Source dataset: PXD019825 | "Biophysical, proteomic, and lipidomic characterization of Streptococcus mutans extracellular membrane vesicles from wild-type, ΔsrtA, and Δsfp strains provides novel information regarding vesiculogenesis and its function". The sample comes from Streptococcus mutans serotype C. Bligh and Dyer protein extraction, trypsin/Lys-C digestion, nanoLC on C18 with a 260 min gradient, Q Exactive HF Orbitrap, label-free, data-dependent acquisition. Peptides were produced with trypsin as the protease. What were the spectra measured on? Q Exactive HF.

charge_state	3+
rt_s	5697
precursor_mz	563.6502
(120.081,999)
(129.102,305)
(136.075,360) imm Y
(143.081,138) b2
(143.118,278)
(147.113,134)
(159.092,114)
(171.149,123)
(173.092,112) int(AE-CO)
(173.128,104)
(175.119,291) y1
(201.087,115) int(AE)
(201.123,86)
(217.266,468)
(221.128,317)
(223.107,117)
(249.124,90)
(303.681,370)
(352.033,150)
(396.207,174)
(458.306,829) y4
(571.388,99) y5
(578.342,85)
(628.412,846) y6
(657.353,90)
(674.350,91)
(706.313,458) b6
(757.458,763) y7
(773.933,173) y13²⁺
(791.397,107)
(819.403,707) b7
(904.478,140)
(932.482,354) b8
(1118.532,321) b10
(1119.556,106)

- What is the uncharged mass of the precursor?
  The m/z less the proton mass (1.00728), all multiplied by 3, is 1687.929 Da.

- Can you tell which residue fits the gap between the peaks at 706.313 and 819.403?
  A difference of 113.090 is observed; it matches leucine or isoleucine (L/I), residue mass 113.084.

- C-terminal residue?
  Arginine [R].

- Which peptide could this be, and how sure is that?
  AAEYRDLIEGIGLLR
Assignment confidence: secure
Also possible: nothing close

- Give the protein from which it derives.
  UvrABC system protein C (uvrC, Q8CWX4), residues 218 to 232.

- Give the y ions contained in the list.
  y1, y4, y5, y6, y7 and y13.